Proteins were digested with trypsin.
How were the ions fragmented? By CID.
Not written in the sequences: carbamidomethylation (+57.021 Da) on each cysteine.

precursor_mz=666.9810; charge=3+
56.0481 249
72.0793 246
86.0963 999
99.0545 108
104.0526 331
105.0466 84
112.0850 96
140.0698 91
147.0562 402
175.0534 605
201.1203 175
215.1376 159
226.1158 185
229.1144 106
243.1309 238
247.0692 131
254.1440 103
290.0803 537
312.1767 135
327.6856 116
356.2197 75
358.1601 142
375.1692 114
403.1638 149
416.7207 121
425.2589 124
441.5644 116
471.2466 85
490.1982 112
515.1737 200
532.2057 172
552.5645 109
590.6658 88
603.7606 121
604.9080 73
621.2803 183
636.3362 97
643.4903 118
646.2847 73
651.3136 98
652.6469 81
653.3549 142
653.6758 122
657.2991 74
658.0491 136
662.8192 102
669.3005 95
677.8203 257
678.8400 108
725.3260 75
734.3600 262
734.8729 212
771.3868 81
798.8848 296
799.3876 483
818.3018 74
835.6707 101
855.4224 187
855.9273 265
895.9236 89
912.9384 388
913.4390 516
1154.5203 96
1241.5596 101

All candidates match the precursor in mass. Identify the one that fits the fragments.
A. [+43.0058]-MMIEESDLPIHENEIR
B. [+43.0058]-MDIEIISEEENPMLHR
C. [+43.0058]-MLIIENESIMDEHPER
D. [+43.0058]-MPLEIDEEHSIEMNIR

Option: B; peptide: [+43.0058]-MDIEIISEEENPMLHR.

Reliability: high, 90%
Peak labels: 86.0963 [immonium L/I], 104.0526 [immonium M], 112.0850 [immonium R-NH3], 147.0562 [a(1)], 175.0534 [b(1)], 215.1376 [IE-CO internal], 243.1309 [IE internal], 290.0803 [b(2)], 312.1767 [y(2)], 356.2197 [IEI internal], 358.1601 [DIE internal], 375.1692 [a(3)], 403.1638 [b(3)], 425.2589 [y(3)], 471.2466 [DIEI internal], 532.2057 [b(4)], 621.2803 [y(10)²⁺], 636.3362 [y(5)-NH3], 653.3549 [y(5)], 669.3005 [y(11)-NH3²⁺], 677.8203 [y(11)²⁺], 734.3600 [y(12)²⁺], 798.8848 [y(13)²⁺], 799.3876 [y(13)²⁺ M+1], 855.4224 [y(14)²⁺], 855.9273 [y(14)²⁺ M+1], 912.9384 [y(15)²⁺], 913.4390 [y(15)²⁺ M+1], 1154.5203 [y(9)], 1241.5596 [y(10)]